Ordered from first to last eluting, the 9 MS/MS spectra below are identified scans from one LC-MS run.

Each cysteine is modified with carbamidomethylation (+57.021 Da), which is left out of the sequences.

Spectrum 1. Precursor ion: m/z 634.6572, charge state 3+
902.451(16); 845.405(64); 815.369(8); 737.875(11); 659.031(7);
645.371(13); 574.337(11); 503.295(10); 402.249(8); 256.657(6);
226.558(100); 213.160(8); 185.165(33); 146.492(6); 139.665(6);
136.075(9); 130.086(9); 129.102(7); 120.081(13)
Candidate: VISELRDADEEAATLNR
Certainty: fairly confident
Source protein: UNC-45/Cro1/She4 central domain-containing protein (FOMPIDRAFT_158901, S8G748)
Peaks accounted for:
  185.165 a2
  213.160 b2
  402.249 y3
  503.295 y4
  574.337 y5
  645.371 y6
  845.405 y15(2+)

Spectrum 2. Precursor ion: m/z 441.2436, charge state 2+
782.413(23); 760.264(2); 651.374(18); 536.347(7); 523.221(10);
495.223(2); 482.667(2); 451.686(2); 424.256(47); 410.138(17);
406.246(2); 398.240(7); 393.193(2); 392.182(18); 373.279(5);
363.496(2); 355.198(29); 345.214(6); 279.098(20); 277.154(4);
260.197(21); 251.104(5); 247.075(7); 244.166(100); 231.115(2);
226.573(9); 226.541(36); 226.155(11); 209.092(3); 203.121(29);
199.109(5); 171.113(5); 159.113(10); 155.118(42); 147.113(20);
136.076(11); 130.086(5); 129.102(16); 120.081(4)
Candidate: VMDYLIK
Certainty: confident
Peaks accounted for:
  129.102 y1-H2O
  130.086 y1-NH3
  136.076 Imm-Y
  147.113 y1
  203.121 a2
  231.115 b2
  260.197 y2
  373.279 y3
  392.182 internal DYL
  410.138 internal MDY
  523.221 internal MDYL
  536.347 y4
  651.374 y5
  782.413 y6

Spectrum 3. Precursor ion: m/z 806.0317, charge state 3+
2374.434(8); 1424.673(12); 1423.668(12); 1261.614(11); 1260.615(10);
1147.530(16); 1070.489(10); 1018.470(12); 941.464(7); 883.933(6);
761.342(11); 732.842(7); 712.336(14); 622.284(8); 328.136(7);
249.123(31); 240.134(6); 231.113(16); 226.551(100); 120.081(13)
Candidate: EFSGDNTELYLEEKEEEAQR
Certainty: fairly confident
Source protein: Importin N-terminal domain-containing protein (FOMPIDRAFT_1012966, S8ELB4)
Peaks accounted for:
  120.081 Imm-F
  249.123 a2
  622.284 y10-NH3(2+)
  712.336 y11(2+)
  761.342 y6
  883.933 y14(2+)
  1018.470 y8
  1070.489 y18(2+)
  1147.530 y9
  1260.615 y10
  1261.614 y10 iso1
  1423.668 y11
  1424.673 y11 iso1

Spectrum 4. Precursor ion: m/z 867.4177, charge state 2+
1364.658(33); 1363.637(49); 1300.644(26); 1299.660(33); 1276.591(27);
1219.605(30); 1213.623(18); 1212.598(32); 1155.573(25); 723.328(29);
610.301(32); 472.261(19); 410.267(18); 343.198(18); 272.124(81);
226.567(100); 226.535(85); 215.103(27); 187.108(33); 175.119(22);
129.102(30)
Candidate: DVGVSGPGTLQTM[Oxidation]WNR
Certainty: fairly confident
Source protein: Uncharacterized protein (FOMPIDRAFT_1034256, S8FWT1)
Peaks accounted for:
  175.119 y1
  187.108 a2
  215.103 b2
  272.124 b3
  343.198 internal TLQ
  610.301 y10(2+)
  723.328 y5
  1219.605 y10
  1276.591 y11
  1363.637 y12

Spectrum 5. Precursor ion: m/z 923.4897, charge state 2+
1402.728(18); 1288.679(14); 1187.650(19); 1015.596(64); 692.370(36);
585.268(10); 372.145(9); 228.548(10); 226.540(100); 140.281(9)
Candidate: AASTLNTGDPLISPYVAR
Certainty: fairly confident
Source protein: Enhancer of mRNA-decapping protein 4 WD40 repeat region domain-containing protein (FOMPIDRAFT_1026825, S8ESN7)
Peaks accounted for:
  692.370 y6
  1015.596 y9
  1187.650 y11
  1288.679 y12
  1402.728 y13

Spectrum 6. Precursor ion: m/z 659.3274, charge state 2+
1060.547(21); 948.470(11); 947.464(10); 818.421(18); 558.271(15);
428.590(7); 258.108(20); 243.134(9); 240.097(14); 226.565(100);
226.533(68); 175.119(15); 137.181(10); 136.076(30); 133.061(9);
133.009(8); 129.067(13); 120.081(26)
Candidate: EQLEFLGYYR
Certainty: confident
Peaks accounted for:
  120.081 Imm-F
  136.076 Imm-Y
  175.119 y1
  240.097 b2-H2O
  243.134 internal LE
  258.108 b2
  558.271 y4
  818.421 y6
  947.464 y7
  948.470 y7 iso1
  1060.547 y8

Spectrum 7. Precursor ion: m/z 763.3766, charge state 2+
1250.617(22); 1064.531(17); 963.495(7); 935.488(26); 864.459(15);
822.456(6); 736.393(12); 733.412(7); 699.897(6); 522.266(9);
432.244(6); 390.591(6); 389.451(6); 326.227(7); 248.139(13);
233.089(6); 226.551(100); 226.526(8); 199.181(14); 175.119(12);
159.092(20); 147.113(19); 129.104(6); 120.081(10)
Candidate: QFWEAQTIAFER
Certainty: confident
Source protein: glucan 1,3-beta-glucosidase (FOMPIDRAFT_56163, S8FE01)
Peaks accounted for:
  120.081 Imm-F
  159.092 Imm-W
  175.119 y1
  248.139 a2
  522.266 y4
  736.393 y6
  864.459 y7
  935.488 y8
  1064.531 y9
  1250.617 y10

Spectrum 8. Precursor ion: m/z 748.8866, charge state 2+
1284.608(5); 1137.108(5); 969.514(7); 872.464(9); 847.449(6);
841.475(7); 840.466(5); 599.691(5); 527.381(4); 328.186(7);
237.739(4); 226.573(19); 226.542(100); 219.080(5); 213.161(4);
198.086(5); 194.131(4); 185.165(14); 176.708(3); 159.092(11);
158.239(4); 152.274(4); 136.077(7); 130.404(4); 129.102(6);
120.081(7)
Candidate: VLDEAEGFASAFLK
Certainty: fairly confident
Source protein: Cytochrome P450 (FOMPIDRAFT_1022169, S8G193)
Peaks accounted for:
  120.081 Imm-F
  129.102 y1-H2O
  185.165 a2
  213.161 b2
  328.186 b3
  840.466 y8
  969.514 y9
  1284.608 y12

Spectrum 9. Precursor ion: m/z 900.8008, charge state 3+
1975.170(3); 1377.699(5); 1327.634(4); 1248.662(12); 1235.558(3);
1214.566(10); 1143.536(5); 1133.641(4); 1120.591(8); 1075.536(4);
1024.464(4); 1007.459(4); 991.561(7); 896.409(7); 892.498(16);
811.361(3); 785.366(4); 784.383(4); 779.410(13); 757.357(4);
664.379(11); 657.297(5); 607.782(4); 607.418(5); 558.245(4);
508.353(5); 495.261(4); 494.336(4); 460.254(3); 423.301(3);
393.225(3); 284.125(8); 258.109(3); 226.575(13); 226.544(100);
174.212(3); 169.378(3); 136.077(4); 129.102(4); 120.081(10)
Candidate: VPLIAIPTEQAPADFIQNSEAYANK
Certainty: fairly confident
Source protein: DIS3-like exonuclease 2 (FOMPIDRAFT_49092, S8G070)
Peaks accounted for:
  120.081 Imm-F
  129.102 y1-H2O
  136.077 Imm-Y
  423.301 b4
  494.336 b5
  495.261 y4
  607.418 b6
  784.383 y14(2+)
  896.409 y8
  1007.459 y9-NH3
  1024.464 y9
  1133.641 b11

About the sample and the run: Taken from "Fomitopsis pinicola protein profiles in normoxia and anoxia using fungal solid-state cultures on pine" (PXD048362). The origin of the sample is Fomitopsis pinicola. Proteins run briefly into SDS-PAGE, excised as a single band, trypsin digested; peptides analysed by LC-MS/MS on an Orbitrap (Q-Exactive HF / Exploris 480). The proteins underwent trypsin digestion. The mass spectrometer was Orbitrap Exploris 480.